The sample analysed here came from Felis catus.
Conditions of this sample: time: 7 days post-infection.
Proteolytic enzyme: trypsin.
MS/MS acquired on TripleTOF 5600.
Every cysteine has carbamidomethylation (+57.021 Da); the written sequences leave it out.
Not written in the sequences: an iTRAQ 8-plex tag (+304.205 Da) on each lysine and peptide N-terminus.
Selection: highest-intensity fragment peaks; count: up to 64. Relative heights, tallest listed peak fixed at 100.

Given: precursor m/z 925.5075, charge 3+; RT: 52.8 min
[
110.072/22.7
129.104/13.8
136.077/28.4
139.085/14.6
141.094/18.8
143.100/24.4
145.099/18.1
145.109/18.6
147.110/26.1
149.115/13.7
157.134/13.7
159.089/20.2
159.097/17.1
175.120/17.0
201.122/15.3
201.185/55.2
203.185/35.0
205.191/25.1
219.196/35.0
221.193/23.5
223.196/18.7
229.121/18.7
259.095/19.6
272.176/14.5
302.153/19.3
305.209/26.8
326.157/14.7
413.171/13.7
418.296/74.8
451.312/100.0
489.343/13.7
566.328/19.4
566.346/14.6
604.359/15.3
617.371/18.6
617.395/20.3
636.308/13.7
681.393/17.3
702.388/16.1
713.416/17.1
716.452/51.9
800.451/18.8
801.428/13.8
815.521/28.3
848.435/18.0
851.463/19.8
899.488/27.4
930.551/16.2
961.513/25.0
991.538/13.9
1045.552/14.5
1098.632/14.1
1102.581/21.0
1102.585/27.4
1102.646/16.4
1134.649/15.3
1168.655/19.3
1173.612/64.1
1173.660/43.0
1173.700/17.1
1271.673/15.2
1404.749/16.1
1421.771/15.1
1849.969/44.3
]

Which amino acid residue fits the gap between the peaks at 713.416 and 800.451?
Observed 87.035, residue mass 87.032, matched to serine (S).

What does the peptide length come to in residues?
The peptide is 21 residues long.

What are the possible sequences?
LAQVVDDGAFTAALAQVSFDK, probability 99%

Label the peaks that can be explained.
y1 (451.312); y2 (566.346); y3 (713.416); y4 (800.451); b1 (418.296); b2 (489.343); b3 (617.395); b4 (716.452); b5 (815.521); b6 (930.551); b8 (1102.585); b9 (1173.660); b11 (1421.771); b11-NH3 (1404.749)

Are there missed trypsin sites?
No.

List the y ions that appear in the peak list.
y1, y2, y3 and y4.

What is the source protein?
HEAT repeat containing 5A (HEATR5A, A0ABI7ZBA1), residues 883 to 903.